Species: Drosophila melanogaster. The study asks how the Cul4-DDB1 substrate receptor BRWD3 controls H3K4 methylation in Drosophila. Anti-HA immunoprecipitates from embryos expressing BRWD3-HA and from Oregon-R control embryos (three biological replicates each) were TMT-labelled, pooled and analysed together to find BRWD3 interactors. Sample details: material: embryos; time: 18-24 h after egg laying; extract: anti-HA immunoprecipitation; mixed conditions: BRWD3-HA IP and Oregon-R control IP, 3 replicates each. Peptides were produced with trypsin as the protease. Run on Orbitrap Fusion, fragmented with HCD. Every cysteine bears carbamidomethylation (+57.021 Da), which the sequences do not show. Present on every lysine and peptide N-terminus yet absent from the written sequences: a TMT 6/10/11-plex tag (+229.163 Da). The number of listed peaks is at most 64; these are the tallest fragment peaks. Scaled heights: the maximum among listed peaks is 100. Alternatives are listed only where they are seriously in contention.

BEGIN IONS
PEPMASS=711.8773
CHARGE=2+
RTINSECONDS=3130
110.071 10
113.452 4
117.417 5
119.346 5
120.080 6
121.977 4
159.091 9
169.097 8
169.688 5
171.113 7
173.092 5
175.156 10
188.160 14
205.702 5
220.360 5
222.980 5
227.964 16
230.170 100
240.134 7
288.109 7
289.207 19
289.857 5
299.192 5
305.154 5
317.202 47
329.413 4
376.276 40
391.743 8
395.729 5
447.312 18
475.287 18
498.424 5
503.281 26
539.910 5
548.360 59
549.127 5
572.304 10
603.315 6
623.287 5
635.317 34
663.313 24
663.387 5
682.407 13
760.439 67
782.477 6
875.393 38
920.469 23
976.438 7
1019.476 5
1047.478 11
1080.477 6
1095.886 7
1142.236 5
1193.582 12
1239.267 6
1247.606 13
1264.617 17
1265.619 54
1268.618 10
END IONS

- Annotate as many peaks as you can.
  159.091 [W immonium]; 173.092 [TA internal]; 230.170 [whole tag]; 289.207 [a1]; 317.202 [b1]; 376.276 [y1]; 447.312 [y2]; 475.287 [a2]; 503.281 [b2]; 548.360 [y3]; 635.317 [a3]; 663.313 [b3]; 663.387 [y4]; 760.439 [y5]; 875.393 [b5]; 920.469 [y6]; 976.438 [b6]; 1019.476 [a7]; 1047.478 [b7]

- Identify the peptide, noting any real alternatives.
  {"SWCPDTAK": "firm, 99%"}

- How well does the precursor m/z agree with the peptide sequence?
  theoretical_mz=711.8762; error=+1.5 ppm.

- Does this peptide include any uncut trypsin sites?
  None.

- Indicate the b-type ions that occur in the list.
  b1, b2, b3, b5, b6 and b7.

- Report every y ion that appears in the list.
  y1, y2, y3, y4, y5 and y6.